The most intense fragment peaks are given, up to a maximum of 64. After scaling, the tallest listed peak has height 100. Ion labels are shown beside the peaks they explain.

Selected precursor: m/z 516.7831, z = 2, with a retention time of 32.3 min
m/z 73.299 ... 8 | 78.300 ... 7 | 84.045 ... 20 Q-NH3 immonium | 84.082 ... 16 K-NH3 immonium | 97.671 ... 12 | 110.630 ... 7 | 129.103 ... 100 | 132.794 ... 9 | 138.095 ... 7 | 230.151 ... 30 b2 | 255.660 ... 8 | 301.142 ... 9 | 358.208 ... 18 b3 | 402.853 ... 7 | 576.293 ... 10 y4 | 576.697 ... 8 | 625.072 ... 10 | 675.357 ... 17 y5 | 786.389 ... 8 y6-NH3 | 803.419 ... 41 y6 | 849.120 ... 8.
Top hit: TKQVTNWR
Estimated confidence: good, 90%
Modifications: none
Formula: C45H73N15O13
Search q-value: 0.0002
From protein: Uncharacterized protein (LtaPh_1612200, A0A640KCQ4)
Protein positions: 506-513
Species: Leishmania tarentolae
Observed mass: 1031.552 Da
Order not shown by the fragments: T1-K2, T5-R8

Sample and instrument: Organisms in this study: Leishmania tarentolae and Trypanosoma cruzi cruzi. The peptides result from digestion with trypsin. Spectra were acquired on Q Exactive.